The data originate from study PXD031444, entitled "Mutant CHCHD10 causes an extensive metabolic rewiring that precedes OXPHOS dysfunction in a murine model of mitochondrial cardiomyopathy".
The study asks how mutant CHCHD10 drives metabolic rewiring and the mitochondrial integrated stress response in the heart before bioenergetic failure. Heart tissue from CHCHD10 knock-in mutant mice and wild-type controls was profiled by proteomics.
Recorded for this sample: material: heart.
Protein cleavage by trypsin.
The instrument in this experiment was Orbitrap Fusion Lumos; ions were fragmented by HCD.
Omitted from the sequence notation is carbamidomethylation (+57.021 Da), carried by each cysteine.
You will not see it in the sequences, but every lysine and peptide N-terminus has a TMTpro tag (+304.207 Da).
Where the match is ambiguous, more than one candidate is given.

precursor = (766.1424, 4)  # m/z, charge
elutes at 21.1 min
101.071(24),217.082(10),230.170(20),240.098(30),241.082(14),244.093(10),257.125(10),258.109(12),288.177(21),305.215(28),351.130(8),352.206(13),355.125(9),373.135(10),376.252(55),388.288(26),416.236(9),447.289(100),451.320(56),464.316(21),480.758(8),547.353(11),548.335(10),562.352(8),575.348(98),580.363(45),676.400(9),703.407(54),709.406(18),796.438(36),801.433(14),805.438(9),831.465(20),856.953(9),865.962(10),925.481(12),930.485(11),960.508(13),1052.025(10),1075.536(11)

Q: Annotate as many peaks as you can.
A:
451.320  y1 +K
580.363  y2 +E
709.406  y3 +E
796.438  y4 +S
925.481  y5 +E
801.433  y8++ +KDE
376.252  b1 +A
447.289  b2 +A
575.348  b3 +Q
703.407  b4 +Q
831.465  b5 +Q
960.508  b6 +E
1075.536  b7 +D
562.352  y2-H2O
856.953  y9-NH3++
547.353  a3
217.082  int(ES)
240.098  int(QE-H2O)
244.093  int(DQ)
257.125  int(QQ)
258.109  int(QE)
355.125  int(QED-H2O)
373.135  int(QED)
548.335  int(KD)
676.400  int(QKD)
805.438  int(EQKD)
101.071  imm Q
305.215  cleaved tag

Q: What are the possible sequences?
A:
- AAQQQEDQEQKDEESEEK	very strong

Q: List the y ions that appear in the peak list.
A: y1, y2, y3, y4, y5 and y8.

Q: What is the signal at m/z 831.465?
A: m/z 831.465 = b5; the first 5 residues (AAQQQ), charge 1+.

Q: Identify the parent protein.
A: Immunoglobulin-binding protein 1 (Igbp1, Q61249), residues 297 to 314.

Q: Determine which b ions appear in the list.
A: b1, b2, b3, b4, b5, b6 and b7.